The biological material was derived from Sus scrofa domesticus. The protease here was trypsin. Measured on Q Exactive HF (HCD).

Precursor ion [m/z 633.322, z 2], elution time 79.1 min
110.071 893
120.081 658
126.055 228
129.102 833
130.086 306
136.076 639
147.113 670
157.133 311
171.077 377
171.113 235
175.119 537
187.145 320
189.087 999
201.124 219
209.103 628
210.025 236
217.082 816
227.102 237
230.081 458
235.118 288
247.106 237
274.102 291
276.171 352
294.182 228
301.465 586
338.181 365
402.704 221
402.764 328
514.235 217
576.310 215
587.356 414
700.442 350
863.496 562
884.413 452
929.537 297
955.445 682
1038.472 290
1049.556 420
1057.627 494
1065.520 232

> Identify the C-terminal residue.
Lysine, symbol K.

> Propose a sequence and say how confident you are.
SEGEYLNNVIK - high

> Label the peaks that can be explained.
[(147.11, "y1"), (587.36, "y5"), (294.18, "y5++"), (700.44, "y6"), (863.50, "y7"), (1049.56, "y9"), (217.08, "b2"), (274.10, "b3"), (129.10, "y1-H2O"), (130.09, "y1-NH3"), (189.09, "a2"), (136.08, "Imm-Y")]